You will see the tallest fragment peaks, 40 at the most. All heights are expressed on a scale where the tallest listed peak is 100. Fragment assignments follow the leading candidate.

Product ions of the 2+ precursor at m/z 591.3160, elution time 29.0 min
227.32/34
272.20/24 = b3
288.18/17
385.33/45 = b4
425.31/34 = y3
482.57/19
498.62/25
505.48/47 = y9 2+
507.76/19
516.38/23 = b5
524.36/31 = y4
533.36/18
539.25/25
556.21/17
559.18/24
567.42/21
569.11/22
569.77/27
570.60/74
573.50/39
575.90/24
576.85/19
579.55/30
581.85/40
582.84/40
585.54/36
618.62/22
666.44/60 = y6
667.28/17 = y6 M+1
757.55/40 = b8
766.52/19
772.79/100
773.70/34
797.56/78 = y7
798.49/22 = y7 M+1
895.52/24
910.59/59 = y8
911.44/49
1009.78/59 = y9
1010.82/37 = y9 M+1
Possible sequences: {"TAVLMAAVYDK": "very high"}
PTMs: none
Molecular formula: C53H88N12O16S
Precursor mass error: +1.1 ppm
Share of listed intensity explained: 41%
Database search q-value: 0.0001
Residues whose order the peaks leave open: T1-A2, Y9-K11

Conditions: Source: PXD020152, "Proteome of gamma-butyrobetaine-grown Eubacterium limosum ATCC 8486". The sample derives from Eubacterium limosum. Cells lysed (RIPA, urea/thiourea), TCA precipitated, reduced, alkylated, trypsin digested; online 2D LC (high-pH C18 in 8 fractions, then low-pH C18) on Orbitrap Fusion, data-dependent MS/MS. Sample conditions: strain: ATCC 8486; genome: CP019962.1; material: cells; treatment: gamma-butyrobetaine as growth substrate; dose: 50 mM; medium: defined anaerobic low salt medium. Proteins were cut into peptides with trypsin. MS/MS acquired on Orbitrap Fusion. The fragment scans are low resolution (about ±0.5 m/z).